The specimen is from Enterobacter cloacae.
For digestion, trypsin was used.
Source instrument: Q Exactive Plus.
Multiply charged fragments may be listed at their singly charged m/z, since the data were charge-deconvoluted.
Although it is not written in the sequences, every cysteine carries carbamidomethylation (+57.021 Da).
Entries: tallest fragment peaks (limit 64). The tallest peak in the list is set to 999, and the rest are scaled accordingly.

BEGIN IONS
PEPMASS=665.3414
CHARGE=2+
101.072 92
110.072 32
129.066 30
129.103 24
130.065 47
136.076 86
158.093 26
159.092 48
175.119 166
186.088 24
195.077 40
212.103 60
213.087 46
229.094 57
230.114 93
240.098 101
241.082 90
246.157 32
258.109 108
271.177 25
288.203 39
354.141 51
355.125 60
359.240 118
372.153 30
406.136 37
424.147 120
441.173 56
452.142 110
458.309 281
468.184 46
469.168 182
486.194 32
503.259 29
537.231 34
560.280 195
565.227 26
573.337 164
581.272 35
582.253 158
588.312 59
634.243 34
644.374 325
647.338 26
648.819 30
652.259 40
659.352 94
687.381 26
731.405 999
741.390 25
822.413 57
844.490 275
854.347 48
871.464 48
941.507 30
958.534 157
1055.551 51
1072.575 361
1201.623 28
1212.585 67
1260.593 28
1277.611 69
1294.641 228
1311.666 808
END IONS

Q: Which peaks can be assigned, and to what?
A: 731.405: y_7, 1072.575: y_10, 644.374: y_6, 458.309: y_4, 844.490: y_8, 469.168: b_4-NH3, 175.119: y_1, 573.337: y_5, 582.253: b_5-NH3, 958.534: y_9, 359.240: y_3, 258.109: b_2, 240.098: b_2-H2O, 230.114: a_2, 101.072: a_1, 241.082: b_2-NH3, 355.125: b_3-NH3, 229.094: internal NN, 1055.551: y_10-NH3, 354.141: b_3-H2O, 468.184: b_4-H2O, 288.203: y_2, 581.272: b_5-H2O, 486.194: b_4, 372.153: b_3, 941.507: y_9-NH3, 1201.623: y_11, 158.093: y_1-NH3, 271.177: y_2-NH3

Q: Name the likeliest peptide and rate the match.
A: QENNLSADVALR (0.99)

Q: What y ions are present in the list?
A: y1, y2, y3, y4, y5, y6, y7, y8, y9, y10 and y11.

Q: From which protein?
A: Valine--tRNA ligase (valS, A0AA42UA82), residues 456 to 467 (other genes whose proteins hold it: 1).

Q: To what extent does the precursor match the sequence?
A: The calculated m/z is 665.3415, so the error is -0.1 ppm.